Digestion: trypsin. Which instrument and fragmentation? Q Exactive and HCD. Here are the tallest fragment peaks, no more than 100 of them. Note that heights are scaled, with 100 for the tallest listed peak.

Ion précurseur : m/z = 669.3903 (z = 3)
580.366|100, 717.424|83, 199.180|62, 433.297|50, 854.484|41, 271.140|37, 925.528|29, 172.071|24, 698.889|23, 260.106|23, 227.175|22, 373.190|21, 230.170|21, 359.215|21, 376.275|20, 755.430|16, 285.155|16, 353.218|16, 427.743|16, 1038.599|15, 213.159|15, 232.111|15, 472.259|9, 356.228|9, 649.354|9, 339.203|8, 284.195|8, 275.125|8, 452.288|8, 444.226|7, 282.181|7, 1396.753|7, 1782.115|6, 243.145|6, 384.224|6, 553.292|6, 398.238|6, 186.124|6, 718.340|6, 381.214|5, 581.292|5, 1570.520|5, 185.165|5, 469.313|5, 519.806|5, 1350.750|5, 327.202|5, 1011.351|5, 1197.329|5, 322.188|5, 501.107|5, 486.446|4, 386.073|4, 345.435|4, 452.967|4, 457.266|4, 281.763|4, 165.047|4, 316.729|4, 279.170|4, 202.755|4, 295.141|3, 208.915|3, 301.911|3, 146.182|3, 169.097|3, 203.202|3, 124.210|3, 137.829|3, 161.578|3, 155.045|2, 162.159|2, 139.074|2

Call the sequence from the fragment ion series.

The precursor at m/z 669.3903 with charge 3+ has a neutral mass of 2005.149 Da.

y fragments, read from the C-terminus, starting with one water and one proton (19.018):
y1 376.275: +357.257 = K(+229.16)
y2 433.297: +57.022 = G
y3 580.366: +147.069 = F
y4 717.424: +137.058 = H
y5 854.484: +137.060 = H
y6 925.528: +71.044 = A
y7 1038.599: +113.071 = L/I
y(n) 1396.753: +358.154 = an unassigned stretch
Taking the last y ion from MH+ leaves 609.40 = an unassigned stretch

b series | from N-terminus | start H+ (1.007):
b2 227.175: +226.168 = tentatively L/I + L/I
b3 284.195: +57.020 = G
b4 398.238: +114.043 = N

The complement of y 1396.753 lies 212.17 from b 398.238: an unassigned stretch

Reading, N- to C-terminus: [226.168 Da]GN[212.17 Da][358.154 Da]LAHHFGK(+229.16) (unresolved stretches are given as masses). Mass does not tell L from I, so L stands for either.

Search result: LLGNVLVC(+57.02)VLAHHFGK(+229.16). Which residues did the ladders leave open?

226.168: LL, 226.168 by calculation
212.17: VL, 212.152 by calculation
358.154: VC(+57.02)V, 358.167 by calculation
Its calculated mass is 2005.150 Da, and the precursor gives 2005.149.

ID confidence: high
Annotated peaks: 172.07 is int(GN) | 185.17 is int(VL-CO) | 199.18 is a2 | 213.16 is int(VL) | 227.18 is b2 | 230.17 is tag ion | 232.11 is int(VC(+57.02)-CO) | 260.11 is int(VC(+57.02)) | 271.14 is int(GNV) | 275.13 is int(HH) | 284.20 is b3 | 285.16 is int(LGN) | 322.19 is int(LAH) | 327.20 is int(NVL) | 359.22 is y4^2 | 373.19 is int(LVC(+57.02)) | 376.28 is y1 | 381.21 is b4-NH3 | 384.22 is int(LGNV) | 398.24 is b4 | 427.74 is y5^2 | 433.30 is y2 | 444.23 is int(C(+57.02)VLA) | 472.26 is int(VLVC(+57.02)) | 519.81 is y7^2 | 580.37 is y3 | 649.35 is y9^2 | 698.89 is y10^2 | 717.42 is y4 | 755.43 is y11^2 | 854.48 is y5 | 925.53 is y6 | 1038.60 is y7 | 1396.75 is y10